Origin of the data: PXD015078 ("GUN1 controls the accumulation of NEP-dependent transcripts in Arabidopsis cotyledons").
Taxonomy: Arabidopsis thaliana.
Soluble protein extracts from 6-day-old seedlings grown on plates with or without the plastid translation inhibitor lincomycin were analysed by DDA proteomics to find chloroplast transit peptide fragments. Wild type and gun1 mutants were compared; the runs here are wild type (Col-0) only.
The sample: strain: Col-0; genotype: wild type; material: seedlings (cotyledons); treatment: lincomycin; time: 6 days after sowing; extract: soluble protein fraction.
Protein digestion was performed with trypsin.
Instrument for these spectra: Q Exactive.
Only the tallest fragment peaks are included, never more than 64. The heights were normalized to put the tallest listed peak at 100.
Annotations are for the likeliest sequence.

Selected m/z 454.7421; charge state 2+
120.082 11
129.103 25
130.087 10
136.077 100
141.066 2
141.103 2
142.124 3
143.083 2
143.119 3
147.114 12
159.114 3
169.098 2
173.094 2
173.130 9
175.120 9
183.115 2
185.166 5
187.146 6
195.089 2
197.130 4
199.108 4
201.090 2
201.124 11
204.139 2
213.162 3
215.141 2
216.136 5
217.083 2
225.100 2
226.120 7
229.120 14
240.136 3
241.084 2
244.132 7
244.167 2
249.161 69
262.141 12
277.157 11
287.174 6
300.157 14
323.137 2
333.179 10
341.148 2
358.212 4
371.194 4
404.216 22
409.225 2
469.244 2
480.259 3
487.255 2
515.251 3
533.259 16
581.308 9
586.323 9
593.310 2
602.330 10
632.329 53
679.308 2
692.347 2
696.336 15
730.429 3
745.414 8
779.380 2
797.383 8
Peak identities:
147.114 y1
262.141 y2
333.179 y3
404.216 y4
533.259 y5
632.329 y6
745.414 y7
277.157 b2
129.103 y1-H2O
130.087 y1-NH3
244.132 y2-H2O
515.251 y5-H2O
358.212 b3-H2O
487.255 b4-H2O
249.161 a2
143.083 internal-AA
173.094 internal-EA-CO
185.166 internal-IV-CO
201.090 internal-EA
201.124 internal-VE-CO
213.162 internal-IV
229.120 internal-VE
300.157 internal-VEA
371.194 internal-VEAA
136.077 immonium Y
Candidates:
  YIVEAAS(fo)K, good, 90%
Modified residues: formylation on S7
Theoretical neutral mass: 907.4651 Da
Intensity explained: 71%
Bond coverage: 7 of 7
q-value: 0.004
Precursor neutral mass: 907.470 Da
Order taken from the database: none